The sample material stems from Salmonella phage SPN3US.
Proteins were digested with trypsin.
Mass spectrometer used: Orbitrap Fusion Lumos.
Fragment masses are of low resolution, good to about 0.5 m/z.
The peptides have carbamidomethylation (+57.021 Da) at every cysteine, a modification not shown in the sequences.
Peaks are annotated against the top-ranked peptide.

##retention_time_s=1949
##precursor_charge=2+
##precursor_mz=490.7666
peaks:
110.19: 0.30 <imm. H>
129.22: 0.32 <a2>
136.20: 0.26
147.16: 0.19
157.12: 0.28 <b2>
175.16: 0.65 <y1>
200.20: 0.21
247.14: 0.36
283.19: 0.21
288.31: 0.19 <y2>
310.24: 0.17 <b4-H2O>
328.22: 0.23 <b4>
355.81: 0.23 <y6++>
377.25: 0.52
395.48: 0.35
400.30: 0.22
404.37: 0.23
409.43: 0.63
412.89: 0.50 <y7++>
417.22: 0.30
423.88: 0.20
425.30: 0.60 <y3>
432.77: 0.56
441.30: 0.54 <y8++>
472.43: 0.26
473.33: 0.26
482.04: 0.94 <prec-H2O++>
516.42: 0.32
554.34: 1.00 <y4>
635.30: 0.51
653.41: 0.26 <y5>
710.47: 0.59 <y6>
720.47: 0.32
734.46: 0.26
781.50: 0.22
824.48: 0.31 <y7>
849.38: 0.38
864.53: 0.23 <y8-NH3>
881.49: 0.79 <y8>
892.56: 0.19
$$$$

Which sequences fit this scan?
VGNGVEHIR (confidence 0.99)

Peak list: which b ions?
b2 and b4.

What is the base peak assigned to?
The annotation at m/z 554.34 is y4, which stands for the last 4 residues (EHIR), charge 1+.

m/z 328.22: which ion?
At m/z 328.22 the ion is b4, which denotes the first 4 residues (VGNG), charge 1+.